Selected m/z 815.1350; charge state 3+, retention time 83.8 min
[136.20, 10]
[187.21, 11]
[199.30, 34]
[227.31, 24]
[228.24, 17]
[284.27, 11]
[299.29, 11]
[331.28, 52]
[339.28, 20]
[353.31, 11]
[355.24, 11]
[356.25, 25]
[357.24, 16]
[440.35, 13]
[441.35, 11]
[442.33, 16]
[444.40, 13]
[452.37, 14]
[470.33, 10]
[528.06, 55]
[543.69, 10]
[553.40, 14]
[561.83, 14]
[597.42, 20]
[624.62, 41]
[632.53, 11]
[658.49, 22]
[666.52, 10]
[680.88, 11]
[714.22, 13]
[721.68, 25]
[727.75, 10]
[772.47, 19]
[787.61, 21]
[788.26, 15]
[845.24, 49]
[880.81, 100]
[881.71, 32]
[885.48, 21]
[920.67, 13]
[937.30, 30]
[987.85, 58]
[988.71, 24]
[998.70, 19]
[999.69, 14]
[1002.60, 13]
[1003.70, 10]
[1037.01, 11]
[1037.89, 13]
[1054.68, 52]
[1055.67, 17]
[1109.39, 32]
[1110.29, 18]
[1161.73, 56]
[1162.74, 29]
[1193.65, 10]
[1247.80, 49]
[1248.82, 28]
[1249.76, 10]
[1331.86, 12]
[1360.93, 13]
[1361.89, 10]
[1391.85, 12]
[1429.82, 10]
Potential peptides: {"LLGSVTIAN(deam)GGVLPNIHQTLLPSK": 0.95}
Theoretical neutral mass: 2442.3846 Da
Explained intensity: 50%
Bonds covered: 12 of 23
Measured neutral mass: 2442.383 Da
Residues whose order the peaks leave open: S4-V5, G10-V12, P14-Q18, T19-L20, P22-K24
Annotation: y17 2+ at 880.81 | y19 2+ at 987.85 | y3 at 331.28 | y16 2+ at 845.24 | y11 at 1247.80 | y11 2+ at 624.62 | a2 at 199.30 | y22 2+ at 1109.39 | y18 2+ at 937.30 | y11 isotope at 1248.82 | y13-H2O 2+ at 721.68 | b2 at 227.31 | y6 at 658.49 | y15 2+ at 787.61 | a5 at 442.33 | b6-H2O at 553.40 | b5-H2O at 452.37 | y4 at 444.40 | y12 at 1360.93 | b4-H2O at 353.31 | b3 at 284.27 | y12 2+ at 680.88 | b5 at 470.33 | b7-H2O at 666.52 | y12 isotope at 1361.89

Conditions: The origin of the sample is Arabidopsis thaliana. Sample details: material: seedlings; time: 10 days old. Cleaved with trypsin. The instrument in this experiment was Orbitrap Fusion. Fragment m/z values are accurate only to about 0.5.